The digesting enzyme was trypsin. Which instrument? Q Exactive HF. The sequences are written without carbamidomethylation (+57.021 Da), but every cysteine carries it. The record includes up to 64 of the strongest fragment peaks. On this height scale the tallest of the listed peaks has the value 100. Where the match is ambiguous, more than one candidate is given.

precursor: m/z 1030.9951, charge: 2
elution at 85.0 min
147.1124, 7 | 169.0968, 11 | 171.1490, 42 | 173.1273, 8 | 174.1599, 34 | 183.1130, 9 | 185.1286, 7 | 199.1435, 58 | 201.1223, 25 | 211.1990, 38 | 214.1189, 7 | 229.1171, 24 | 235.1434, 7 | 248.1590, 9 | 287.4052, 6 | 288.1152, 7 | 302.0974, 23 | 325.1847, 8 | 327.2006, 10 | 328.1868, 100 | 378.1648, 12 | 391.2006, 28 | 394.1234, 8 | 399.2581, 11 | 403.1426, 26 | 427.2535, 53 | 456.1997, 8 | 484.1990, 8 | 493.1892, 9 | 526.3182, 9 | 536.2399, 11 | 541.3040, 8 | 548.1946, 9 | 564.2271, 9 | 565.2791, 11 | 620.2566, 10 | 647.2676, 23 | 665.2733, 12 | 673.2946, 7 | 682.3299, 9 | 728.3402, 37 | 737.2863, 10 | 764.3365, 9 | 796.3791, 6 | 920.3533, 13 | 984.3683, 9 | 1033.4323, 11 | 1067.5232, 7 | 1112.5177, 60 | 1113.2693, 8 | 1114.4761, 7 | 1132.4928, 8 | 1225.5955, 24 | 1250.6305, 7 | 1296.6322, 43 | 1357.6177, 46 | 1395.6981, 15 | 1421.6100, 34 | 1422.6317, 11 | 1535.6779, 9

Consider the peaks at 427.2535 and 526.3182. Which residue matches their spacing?
Difference 99.0647, in line with valine (V) (residue mass 99.0684).

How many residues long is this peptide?
Peptide length = 19 residues.

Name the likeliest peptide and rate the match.
VVEVVNPGAVLSCCGEPM(+15.99)K
Probability: 0.90
Alternatives: VVEVVNPGAVLSCCGEP(+15.99)MK (0.05)
The site of the modification is ambiguous.

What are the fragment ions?
147.1124: y1 +K | 391.2006: y3 +PM(+15.99) | 737.2863: y6 +CGE | 984.3683: y8 +SC | 1421.6100: y13 | 1535.6779: y14 +N | 199.1435: b2 +VV | 328.1868: b3 +E | 427.2535: b4 +V | 526.3182: b5 +V | 327.2006: y3-CH4SO | 673.2946: y6-CH4SO | 920.3533: y8-CH4SO | 1033.4323: y9-CH4SO | 1357.6177: y13-CH4SO | 171.1490: a2 | 399.2581: a4 | 325.1847: internal PGAV | 1422.6317: y13 M+1

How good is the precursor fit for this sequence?
Against the calculated m/z of 1030.9943, the error is +0.8 ppm.

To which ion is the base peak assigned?
That peak, m/z 328.1868, is b3: the first 3 residues (VVE), charge 1+.